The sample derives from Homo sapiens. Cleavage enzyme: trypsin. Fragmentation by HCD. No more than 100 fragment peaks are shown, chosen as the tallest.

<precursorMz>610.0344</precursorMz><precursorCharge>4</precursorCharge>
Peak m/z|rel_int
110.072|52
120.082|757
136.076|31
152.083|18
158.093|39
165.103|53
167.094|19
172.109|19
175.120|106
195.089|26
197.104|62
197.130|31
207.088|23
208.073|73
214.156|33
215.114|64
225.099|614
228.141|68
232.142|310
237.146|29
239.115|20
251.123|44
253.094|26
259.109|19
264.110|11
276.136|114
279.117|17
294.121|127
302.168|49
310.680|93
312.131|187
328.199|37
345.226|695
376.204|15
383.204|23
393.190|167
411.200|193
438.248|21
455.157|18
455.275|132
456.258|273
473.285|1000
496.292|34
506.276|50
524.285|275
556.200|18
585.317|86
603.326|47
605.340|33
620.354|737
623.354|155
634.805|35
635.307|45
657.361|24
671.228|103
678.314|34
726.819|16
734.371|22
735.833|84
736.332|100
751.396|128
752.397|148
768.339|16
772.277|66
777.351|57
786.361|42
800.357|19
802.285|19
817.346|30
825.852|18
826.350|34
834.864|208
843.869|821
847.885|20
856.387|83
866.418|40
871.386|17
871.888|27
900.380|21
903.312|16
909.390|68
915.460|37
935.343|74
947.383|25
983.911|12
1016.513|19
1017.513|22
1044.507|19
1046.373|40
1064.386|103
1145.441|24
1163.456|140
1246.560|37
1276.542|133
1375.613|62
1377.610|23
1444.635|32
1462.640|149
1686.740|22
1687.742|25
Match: SHSVIVEYTHDSDTDMFQIGR
Probability correct: 99%
Competing matches: -
Calculated monoisotopic mass: 2436.1016 Da
Precursor error: +2.8 ppm
Explained intensity: 82%
Source protein: E3 ubiquitin-protein ligase pellino homolog 3 (PELI3, Q8N2H9)
Measured neutral mass: 2436.108 Da
Order not fixed by the main ion series: S1-H2, H10-D11
Assignments:
  175.120 y1
  232.142 y2
  345.226 y3
  473.285 y4
  237.146 y4(2+)
  620.354 y5
  310.680 y5(2+)
  751.396 y6
  376.204 y6(2+)
  866.418 y7
  225.099 b2
  312.131 b3
  411.200 b4
  524.285 b5
  623.354 b6
  752.397 b7
  915.460 b8
  1016.513 b9
  634.805 b11(2+)
  678.314 b12(2+)
  735.833 b13(2+)
  786.361 b14(2+)
  1686.740 b15
  843.869 b15(2+)
  909.390 b16(2+)
  158.093 y1-NH3
  215.114 y2-NH3
  328.199 y3-NH3
  455.275 y4-H2O
  456.258 y4-NH3
  603.326 y5-NH3
  302.168 y5-NH3(2+)
  207.088 b2-H2O
  294.121 b3-H2O
  393.190 b4-H2O
  506.276 b5-H2O
  605.340 b6-H2O
  777.351 b14-H2O(2+)
  834.864 b15-H2O(2+)
  900.380 b16-H2O(2+)
  197.104 a2
  383.204 a4
  496.292 a5
  239.115 internal TH
  251.123 internal MF-CO
  253.094 internal HD
  276.136 internal FQ
  279.117 internal MF
  455.157 internal HDSD
  110.072 imm. H
  120.082 imm. F
  136.076 imm. Y
  635.307 b11(2+)+i
  736.332 b13(2+)+i
  1017.513 b9+i
  1687.742 b15+i